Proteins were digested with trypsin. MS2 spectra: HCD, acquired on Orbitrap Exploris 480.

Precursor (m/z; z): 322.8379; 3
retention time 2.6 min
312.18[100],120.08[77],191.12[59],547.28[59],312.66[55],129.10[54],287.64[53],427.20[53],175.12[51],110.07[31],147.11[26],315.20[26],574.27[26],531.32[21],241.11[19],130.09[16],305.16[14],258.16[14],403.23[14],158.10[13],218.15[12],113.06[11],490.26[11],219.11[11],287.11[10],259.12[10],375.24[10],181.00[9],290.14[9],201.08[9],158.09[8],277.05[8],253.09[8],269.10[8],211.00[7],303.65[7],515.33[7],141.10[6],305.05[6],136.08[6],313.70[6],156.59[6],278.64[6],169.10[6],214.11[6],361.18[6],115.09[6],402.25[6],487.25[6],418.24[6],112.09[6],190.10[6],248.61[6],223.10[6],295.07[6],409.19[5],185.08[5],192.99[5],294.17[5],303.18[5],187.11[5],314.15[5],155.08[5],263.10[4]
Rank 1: HDKDGVPAK
Match confidence: 90%
Next best: none found
PTMs: none | Monoisotopic mass: 965.4930 Da | Mass error: -1.2 ppm | Backbone bonds with an ion: 5 of 8 | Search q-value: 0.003 | Residues the ladder does not order: H1-D2, K3-D4, G5-V6
Matched peaks:
110.07,imm. H
129.10,y1-H2O
130.09,y1-NH3
147.11,y1
158.10,y3²⁺
218.15,y2
248.61,b4²⁺
253.09,b2
315.20,y3